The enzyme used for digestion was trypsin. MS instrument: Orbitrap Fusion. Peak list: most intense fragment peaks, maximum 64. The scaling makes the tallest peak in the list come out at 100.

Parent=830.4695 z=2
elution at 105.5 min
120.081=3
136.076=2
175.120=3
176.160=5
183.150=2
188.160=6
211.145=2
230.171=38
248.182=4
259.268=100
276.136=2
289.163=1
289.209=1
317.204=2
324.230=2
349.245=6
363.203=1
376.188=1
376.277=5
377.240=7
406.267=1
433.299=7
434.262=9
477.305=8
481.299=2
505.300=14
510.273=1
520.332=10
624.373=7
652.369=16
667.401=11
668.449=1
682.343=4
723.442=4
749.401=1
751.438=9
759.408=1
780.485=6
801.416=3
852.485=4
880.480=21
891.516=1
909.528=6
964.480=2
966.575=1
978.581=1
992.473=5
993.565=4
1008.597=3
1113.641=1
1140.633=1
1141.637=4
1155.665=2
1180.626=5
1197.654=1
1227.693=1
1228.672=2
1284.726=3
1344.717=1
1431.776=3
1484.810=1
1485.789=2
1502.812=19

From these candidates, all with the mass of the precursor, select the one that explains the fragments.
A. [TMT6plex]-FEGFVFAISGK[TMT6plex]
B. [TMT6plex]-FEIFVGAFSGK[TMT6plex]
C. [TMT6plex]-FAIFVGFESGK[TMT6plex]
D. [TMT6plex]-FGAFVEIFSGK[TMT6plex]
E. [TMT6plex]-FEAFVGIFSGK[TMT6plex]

Choose D, [TMT6plex]-FGAFVEIFSGK[TMT6plex]. For the b and y ions, the match counts are 5 for A, 7 for B, 5 for C, 16 for D and 9 for E.

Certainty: 90%
Identified fragments: 120.08 -> Imm-F, 230.17 -> cleaved tag, 276.14 -> int. GAF, 349.25 -> a1, 376.19 -> int. FVE, 376.28 -> y1, 377.24 -> b1, 406.27 -> a2, 433.30 -> y2, 434.26 -> b2, 477.31 -> a3, 505.30 -> b3, 520.33 -> y3, 624.37 -> a4, 652.37 -> b4, 667.40 -> y4, 723.44 -> a5, 751.44 -> b5, 780.49 -> y5, 852.49 -> a6, 880.48 -> b6, 891.52 -> y6-18, 909.53 -> y6, 993.57 -> b7, 1008.60 -> y7, 1140.63 -> b8, 1155.67 -> y8